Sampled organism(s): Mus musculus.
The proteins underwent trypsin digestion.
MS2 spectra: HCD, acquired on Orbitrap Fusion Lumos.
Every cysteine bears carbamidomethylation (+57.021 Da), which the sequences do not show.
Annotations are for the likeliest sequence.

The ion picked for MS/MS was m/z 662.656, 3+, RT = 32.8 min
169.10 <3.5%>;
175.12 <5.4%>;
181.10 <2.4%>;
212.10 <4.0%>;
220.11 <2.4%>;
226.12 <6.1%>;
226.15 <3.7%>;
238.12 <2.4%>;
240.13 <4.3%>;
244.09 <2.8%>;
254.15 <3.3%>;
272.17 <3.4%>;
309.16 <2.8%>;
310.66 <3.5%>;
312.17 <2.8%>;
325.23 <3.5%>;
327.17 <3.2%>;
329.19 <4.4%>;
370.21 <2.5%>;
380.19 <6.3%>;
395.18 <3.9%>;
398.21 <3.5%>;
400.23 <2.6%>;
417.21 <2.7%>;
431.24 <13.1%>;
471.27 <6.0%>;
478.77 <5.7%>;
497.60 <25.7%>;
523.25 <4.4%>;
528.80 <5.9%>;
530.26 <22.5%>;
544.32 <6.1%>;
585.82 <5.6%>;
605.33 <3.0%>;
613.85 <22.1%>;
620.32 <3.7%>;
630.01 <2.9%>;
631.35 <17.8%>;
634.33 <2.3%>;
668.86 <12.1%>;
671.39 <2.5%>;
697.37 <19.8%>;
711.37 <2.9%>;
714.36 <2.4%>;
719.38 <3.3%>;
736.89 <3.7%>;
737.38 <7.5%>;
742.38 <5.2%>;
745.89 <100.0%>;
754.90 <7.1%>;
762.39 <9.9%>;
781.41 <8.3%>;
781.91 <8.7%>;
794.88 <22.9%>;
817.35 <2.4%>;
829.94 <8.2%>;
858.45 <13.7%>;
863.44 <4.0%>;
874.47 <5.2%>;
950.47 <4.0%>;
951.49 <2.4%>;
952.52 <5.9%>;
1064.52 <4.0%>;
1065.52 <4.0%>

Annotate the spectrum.
| m/z | ion |
|---|---|
| 175.12 | y1 |
| 329.19 | y3 |
| 400.23 | y4 |
| 471.27 | y5 |
| 671.39 | y7 |
| 478.77 | y9(2+) |
| 585.82 | y11(2+) |
| 794.88 | y15(2+) |
| 327.17 | b4 |
| 398.21 | b5 |
| 312.17 | y3-NH3 |
| 668.86 | y13-H3PO4(2+) |
| 697.37 | y14-H3PO4(2+) |
| 745.89 | y15-H3PO4(2+) |
| 781.41 | y16-H3PO4(2+) |
| 829.94 | y17-H3PO4(2+) |
| 858.45 | y18-H3PO4(2+) |
| 212.10 | b3-H2O |
| 309.16 | b4-H2O |
| 380.19 | b5-H2O |
| 370.21 | a5 |
| 169.10 | int. PA |
| 226.12 | int. GPA |
| 240.13 | int. AAP |
| 781.91 | y16-H3PO4(2+) 13C |

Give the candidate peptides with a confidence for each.
ATGPAPGPS[Phospho]VDRETVAAPGR, probability 99%

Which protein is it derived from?
Microtubule-associated protein 6 (Map6, Q7TSJ2), residues 78 to 97.

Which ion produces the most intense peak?
The peak at m/z 745.89 is assigned to y15-H3PO4(2+), which represents the last 15 residues (PGPSVDRETVAAPGR), charge 2+ after loss of phosphoric acid.

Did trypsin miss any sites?
1; cleavage was missed after R12.